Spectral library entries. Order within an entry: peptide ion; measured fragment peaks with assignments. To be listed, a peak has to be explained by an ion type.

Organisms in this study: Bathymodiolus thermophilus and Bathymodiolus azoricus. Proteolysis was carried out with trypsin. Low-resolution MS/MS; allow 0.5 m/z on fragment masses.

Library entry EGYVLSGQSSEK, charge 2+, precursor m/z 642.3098
722.34(1.000) [y7]
835.47(0.774) [y8]
635.27(0.367) [y6]
431.18(0.306) [b4-18]
934.41(0.203) [y9]
633.53(0.184) [precursor-18^2]
450.42(0.148) [y4]
562.31(0.137) [b5]
631.32(0.127) [b6-18]
449.23(0.079) [b4]
363.31(0.065) [y3]
350.14(0.064) [b3]
549.22(0.049) [y10^2]
723.32(0.048) [y7 iso1]
834.36(0.047) [b8]
903.48(0.044) [b9-18]
421.21(0.041) [a4]
836.51(0.036) [y8 iso1]
Probability: 99%

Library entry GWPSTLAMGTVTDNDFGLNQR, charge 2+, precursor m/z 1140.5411
1019.22(1.000) [y19^2]
1179.49(0.491) [y10]
1436.61(0.436) [y13]
963.45(0.242) [y8]
1083.40(0.229) [b11-18]
1437.53(0.209) [y13 iso1]
1638.67(0.209) [y15]
734.43(0.207) [y6]
1180.50(0.207) [y10 iso1]
1567.69(0.173) [y14]
1278.61(0.172) [y11]
587.44(0.149) [y5]
1317.48(0.125) [b13]
844.46(0.122) [b8]
1639.68(0.112) [y15 iso1]
1078.49(0.108) [y9]
1101.50(0.104) [b11]
1379.57(0.087) [y12]
417.35(0.083) [y3]
1380.66(0.073) [y12 iso1]
849.45(0.072) [y7]
1079.40(0.068) [y9 iso1]
735.37(0.064) [y6 iso1]
1568.69(0.061) [y14 iso1]
1418.68(0.060) [y13-18]
1184.50(0.057) [b12-18]
964.31(0.056) [y8 iso1]
1084.38(0.056) [b11-18 iso1]
1863.64(0.054) [b18]
1102.54(0.053) [b11 iso1]
984.46(0.051) [b10-18]
1675.57(0.048) [b16-18]
Probability: 99%